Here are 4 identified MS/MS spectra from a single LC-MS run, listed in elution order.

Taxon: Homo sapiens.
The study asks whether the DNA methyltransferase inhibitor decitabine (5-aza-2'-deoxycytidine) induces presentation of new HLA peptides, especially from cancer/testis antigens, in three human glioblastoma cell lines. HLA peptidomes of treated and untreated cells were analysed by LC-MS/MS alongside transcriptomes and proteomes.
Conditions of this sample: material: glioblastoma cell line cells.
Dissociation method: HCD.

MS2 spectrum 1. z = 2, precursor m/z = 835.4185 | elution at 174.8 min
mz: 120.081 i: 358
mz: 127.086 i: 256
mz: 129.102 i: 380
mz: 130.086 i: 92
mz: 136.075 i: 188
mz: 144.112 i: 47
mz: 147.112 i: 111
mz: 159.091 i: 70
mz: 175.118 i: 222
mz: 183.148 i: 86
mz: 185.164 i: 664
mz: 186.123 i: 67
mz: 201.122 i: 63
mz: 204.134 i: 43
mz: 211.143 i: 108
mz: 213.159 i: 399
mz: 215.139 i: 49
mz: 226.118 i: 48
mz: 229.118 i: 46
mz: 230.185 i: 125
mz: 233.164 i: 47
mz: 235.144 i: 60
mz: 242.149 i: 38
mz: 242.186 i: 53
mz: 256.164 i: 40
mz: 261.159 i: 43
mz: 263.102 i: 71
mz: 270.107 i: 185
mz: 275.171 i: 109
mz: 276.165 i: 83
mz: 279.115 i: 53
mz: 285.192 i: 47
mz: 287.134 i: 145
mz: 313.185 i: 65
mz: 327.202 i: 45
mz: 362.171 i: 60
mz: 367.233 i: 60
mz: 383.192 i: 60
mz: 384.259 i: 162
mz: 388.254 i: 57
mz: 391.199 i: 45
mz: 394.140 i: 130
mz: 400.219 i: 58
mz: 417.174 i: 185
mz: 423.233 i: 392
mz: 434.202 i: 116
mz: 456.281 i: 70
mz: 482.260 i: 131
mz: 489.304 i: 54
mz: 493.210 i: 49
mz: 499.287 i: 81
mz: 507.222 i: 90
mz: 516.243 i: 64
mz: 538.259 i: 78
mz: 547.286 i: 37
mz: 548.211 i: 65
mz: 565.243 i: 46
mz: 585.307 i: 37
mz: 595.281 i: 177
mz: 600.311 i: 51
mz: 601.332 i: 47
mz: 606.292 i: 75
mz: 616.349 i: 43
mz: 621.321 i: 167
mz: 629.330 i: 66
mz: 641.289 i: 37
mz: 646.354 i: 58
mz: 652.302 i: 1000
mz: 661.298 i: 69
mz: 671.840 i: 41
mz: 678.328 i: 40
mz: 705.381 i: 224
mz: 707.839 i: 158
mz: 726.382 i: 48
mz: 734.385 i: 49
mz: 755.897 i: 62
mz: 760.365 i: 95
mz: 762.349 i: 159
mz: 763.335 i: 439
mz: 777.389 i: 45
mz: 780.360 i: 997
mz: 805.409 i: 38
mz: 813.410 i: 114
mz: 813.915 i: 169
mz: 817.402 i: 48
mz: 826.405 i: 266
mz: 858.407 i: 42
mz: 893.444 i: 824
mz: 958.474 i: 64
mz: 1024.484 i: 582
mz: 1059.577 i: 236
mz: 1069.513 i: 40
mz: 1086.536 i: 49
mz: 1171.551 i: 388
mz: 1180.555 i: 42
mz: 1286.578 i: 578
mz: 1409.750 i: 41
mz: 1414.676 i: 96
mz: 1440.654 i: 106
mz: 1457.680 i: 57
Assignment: [+43.0058]-VIKDFMIQGGDFTR - very high, 99%
Precursor error: -4.1 ppm
Matched peaks: 652.302 [y6]; 780.360 [y7]; 893.444 [y8]; 1024.484 [y9]; 1286.578 [y11]; 763.335 [y7-NH3]; 423.233 [y3]; 1171.551 [y10]; 120.081 [imm F]; 175.118 [y1]; 595.281 [y5]; 384.259 [b3]; 762.349 [y7-H2O]; 707.839 [y12 2+]; 482.260 [b4-NH3]; 394.140 [internal DFM]; 1414.676 [y12]; 760.365 [b6-NH3]; 507.222 [internal DFMI]; 276.165 [y2]; 499.287 [b4]; 538.259 [y4]; 263.102 [internal DF]; 629.330 [b5-NH3]; 367.233 [b3-NH3]; 646.354 [b5]; 242.186 [internal IK]; 279.115 [internal FM]; 777.389 [b6]; 256.164 [b2]; 242.149 [internal IQ]

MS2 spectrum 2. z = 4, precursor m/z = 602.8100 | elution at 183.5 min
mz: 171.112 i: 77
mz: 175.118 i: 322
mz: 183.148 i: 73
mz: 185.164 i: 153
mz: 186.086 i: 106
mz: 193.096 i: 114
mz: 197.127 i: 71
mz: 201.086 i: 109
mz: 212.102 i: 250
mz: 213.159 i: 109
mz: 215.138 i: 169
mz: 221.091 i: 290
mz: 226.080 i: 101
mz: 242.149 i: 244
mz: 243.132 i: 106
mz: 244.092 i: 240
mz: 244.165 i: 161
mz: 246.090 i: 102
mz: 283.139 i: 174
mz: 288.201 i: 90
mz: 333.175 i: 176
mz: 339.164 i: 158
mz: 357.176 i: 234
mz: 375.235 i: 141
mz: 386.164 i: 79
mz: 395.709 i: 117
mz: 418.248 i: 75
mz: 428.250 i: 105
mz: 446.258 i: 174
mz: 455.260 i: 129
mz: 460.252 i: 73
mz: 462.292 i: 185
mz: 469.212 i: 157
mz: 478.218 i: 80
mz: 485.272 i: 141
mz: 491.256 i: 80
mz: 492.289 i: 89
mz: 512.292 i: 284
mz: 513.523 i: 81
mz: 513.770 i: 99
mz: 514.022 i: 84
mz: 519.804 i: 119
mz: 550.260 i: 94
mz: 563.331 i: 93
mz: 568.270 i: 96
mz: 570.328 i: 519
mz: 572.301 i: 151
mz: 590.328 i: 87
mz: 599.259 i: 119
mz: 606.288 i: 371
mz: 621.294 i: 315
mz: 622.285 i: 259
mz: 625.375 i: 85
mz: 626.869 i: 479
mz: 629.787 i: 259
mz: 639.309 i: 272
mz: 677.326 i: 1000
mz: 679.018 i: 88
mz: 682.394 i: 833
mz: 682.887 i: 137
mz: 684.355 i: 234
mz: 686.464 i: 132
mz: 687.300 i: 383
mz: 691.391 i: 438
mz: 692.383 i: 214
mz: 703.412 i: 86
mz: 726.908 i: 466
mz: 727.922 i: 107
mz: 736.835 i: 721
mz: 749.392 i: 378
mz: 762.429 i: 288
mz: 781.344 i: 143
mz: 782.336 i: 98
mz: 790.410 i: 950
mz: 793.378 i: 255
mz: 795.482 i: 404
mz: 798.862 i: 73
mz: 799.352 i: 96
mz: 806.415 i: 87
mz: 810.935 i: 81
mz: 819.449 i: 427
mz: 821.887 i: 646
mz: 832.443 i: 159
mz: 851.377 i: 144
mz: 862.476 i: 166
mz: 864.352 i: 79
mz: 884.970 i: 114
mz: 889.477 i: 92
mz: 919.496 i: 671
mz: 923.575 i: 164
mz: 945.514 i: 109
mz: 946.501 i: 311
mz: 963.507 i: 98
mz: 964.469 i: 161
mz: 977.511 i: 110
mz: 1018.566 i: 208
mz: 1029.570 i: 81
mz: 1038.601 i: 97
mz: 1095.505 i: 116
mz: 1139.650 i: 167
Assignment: QDLPNAMNAAEITDKLGLHSLR via the M+1 peak - high, 90%
Matched peaks: 682.394 [y6]; 570.328 [y10 2+]; 626.869 [y11 2+]; 726.908 [y13 2+]; 691.391 [y12 2+]; 819.449 [y15 2+]; 795.482 [y7]; 175.118 [y1]; 621.294 [b6-H2O]; 762.429 [y14 2+]; 512.292 [y4]; 639.309 [b6]; 622.285 [b6-NH3]; 244.092 [b2]; 684.355 [y19 3+]; 357.176 [b3]; 462.292 [y8 2+]; 283.139 [internal PNA]; 1139.650 [y10]; 923.575 [y8]; 339.164 [b3-H2O]; 375.235 [y3]; 519.804 [y9 2+]; 599.259 [internal PNAMNA]; 884.970 [y16 2+]; 977.511 [y18 2+]; 226.080 [b2-H2O]; 513.770 [y19 4+ isotope]; 1038.601 [y9]; 568.270 [b5]; 550.260 [b5-H2O]; 288.201 [y2]; 625.375 [y5]; 514.022 [y19 4+ 2nd isotope]; 513.523 [y19 4+]; 810.935 [y15-NH3 2+]; 386.164 [internal NAAE]; 418.248 [y11 3+]

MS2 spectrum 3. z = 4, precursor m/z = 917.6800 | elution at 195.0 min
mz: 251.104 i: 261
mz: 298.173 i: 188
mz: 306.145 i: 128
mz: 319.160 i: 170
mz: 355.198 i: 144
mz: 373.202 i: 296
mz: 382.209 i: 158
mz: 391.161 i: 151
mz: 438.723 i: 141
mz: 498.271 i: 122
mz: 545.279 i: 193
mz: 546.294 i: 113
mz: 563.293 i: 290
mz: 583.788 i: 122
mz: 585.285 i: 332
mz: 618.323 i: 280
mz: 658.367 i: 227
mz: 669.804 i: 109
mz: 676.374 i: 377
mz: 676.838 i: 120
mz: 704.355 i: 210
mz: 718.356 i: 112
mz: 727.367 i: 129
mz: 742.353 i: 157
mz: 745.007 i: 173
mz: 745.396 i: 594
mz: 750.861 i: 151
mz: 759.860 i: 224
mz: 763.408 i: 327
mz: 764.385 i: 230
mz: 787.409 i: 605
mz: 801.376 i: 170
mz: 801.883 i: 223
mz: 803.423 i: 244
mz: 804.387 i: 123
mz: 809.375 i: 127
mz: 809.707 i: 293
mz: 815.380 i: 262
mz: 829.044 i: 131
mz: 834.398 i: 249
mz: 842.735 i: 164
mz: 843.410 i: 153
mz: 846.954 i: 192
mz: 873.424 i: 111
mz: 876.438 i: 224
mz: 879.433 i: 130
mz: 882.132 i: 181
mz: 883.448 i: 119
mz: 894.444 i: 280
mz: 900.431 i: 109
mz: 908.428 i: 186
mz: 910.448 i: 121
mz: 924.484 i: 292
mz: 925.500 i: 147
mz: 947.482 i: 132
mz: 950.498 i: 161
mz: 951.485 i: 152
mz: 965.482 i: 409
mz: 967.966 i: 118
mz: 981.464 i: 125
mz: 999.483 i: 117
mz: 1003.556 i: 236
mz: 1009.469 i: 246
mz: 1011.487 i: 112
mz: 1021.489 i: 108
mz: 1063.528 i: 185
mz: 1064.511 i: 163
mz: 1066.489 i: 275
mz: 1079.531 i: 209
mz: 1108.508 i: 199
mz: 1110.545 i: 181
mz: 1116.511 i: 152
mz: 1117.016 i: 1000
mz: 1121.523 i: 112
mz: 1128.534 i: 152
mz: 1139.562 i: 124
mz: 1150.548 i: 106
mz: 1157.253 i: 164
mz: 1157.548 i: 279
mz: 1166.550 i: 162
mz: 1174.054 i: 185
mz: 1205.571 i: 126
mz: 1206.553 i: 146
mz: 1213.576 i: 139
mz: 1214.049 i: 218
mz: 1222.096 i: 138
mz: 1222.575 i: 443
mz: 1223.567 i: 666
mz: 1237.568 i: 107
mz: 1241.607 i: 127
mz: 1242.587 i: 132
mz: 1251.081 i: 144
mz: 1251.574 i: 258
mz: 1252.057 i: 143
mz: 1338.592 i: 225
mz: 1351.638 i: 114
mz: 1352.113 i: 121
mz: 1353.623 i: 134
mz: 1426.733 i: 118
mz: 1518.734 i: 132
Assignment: HTGPGLLSMANSGPNTNGSQFFLTC[+57.0215]DKTDWLDGK via the M+1 peak - high, 90%
Matched peaks: 1117.016 [y19 2+]; 1223.567 [b13]; 745.396 [b8-H2O]; 1222.575 [y21 2+]; 965.482 [b10]; 676.374 [b7]; 763.408 [b8]; 373.202 [b8-H2O 2+]; 563.293 [b6]; 894.444 [b9]; 618.323 [y5]; 1066.489 [y18 2+]; 815.380 [y21 3+]; 1251.574 [y22 2+ isotope]; 834.398 [y7]; 1009.469 [y17 2+]; 658.367 [b7-H2O]; 1338.592 [y11]; 759.860 [b16-NH3 2+]; 876.438 [b9-H2O]; 1214.049 [y21-NH3 2+]; 1079.531 [b11]; 1108.508 [b22 2+]; 545.279 [b6-H2O]; 1174.054 [y20 2+]; 745.007 [y19 3+]; 319.160 [y3]; 1166.550 [b12]; 382.209 [b8 2+]; 1206.553 [b13-NH3]; 1251.081 [y22 2+]; 438.723 [b9-H2O 2+]; 1213.576 [y21-H2O 2+]; 947.482 [b10-H2O]; 1205.571 [b13-H2O]; 583.788 [b12 2+]; 873.424 [y14 2+]; 669.804 [y11 2+]; 1237.568 [y10]

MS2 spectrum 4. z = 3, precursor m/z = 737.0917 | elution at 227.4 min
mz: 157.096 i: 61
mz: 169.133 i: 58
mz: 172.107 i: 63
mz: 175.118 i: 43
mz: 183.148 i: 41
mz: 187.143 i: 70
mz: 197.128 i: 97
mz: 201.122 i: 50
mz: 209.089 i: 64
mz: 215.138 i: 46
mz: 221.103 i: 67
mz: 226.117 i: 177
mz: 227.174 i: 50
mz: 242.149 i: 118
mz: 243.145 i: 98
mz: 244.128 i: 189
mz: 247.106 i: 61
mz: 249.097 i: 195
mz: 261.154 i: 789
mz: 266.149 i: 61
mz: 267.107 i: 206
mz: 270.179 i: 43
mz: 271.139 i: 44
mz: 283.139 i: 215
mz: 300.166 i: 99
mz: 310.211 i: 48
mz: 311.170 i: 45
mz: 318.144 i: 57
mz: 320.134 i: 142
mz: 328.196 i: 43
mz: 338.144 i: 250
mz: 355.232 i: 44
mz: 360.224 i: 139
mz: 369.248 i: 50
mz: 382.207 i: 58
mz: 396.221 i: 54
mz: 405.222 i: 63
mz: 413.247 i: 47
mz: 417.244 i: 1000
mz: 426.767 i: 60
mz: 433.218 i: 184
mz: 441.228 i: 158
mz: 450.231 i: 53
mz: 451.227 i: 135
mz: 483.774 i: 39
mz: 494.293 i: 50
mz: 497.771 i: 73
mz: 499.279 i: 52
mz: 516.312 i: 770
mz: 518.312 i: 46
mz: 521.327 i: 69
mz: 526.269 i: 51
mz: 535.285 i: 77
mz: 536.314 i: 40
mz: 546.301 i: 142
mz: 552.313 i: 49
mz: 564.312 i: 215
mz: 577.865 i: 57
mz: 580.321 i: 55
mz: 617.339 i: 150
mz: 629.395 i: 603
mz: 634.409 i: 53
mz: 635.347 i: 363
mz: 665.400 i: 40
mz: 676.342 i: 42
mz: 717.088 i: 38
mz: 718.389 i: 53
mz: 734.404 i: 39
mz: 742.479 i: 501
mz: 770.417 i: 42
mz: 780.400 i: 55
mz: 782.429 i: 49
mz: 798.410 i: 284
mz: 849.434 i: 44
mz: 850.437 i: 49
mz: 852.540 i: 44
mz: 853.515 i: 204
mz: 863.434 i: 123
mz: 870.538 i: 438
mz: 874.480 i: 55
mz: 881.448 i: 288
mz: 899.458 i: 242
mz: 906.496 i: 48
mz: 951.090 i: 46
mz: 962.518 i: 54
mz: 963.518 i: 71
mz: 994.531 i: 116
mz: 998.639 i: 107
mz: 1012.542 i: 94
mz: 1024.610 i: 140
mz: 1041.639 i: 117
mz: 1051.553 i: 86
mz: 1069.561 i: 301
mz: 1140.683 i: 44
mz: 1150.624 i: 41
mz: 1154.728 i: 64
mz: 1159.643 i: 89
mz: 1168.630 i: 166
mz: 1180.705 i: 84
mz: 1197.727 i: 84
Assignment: EHALLAYTLGVK[+43.0058]QLIVGVNK - very high, 99%
Precursor error: -4.4 ppm
Matched peaks: 417.244 [y4]; 261.154 [y2]; 516.312 [y5]; 629.395 [y6]; 742.479 [y7]; 870.538 [y8]; 635.347 [b6]; 1069.561 [b10]; 881.448 [b8-H2O]; 798.410 [b7]; 338.144 [b3]; 899.458 [b8]; 564.312 [b5]; 267.107 [b2]; 853.515 [y8-NH3]; 249.097 [b2-H2O]; 244.128 [y2-NH3]; 433.218 [b4-H2O]; 226.117 [b4 2+]; 1168.630 [b11]; 441.228 [b8-H2O 2+]; 617.339 [b6-H2O]; 546.301 [b5-H2O]; 320.134 [b3-H2O]; 1024.610 [y9-NH3]; 360.224 [y3]; 451.227 [b4]; 242.149 [internal QL]; 1041.639 [y9]; 994.531 [b9-H2O]; 300.166 [internal K[+43.0058]Q]; 243.145 [y2-H2O]; 197.128 [internal TL-H2O]; 1012.542 [b9]; 1051.553 [b10-H2O]; 1180.705 [y11-NH3]; 1197.727 [y11]; 535.285 [b10 2+]; 497.771 [b9-H2O 2+]; 187.143 [internal TL-CO]; 521.327 [y9 2+]; 157.096 [internal GV]; 780.400 [b7-H2O]; 450.231 [b8 2+]; 227.174 [internal LL]; 369.248 [internal ALLA]; 782.429 [b14-NH3 2+]; 413.247 [internal K[+43.0058]QL]; 215.138 [internal TL]; 355.232 [internal QLI]; 271.139 [internal GVN]; 270.179 [internal LGV]; 328.196 [internal GVK[+43.0058]]; 770.417 [a7]; 1150.624 [b11-H2O]; 536.314 [a5]; 734.404 [b13 2+]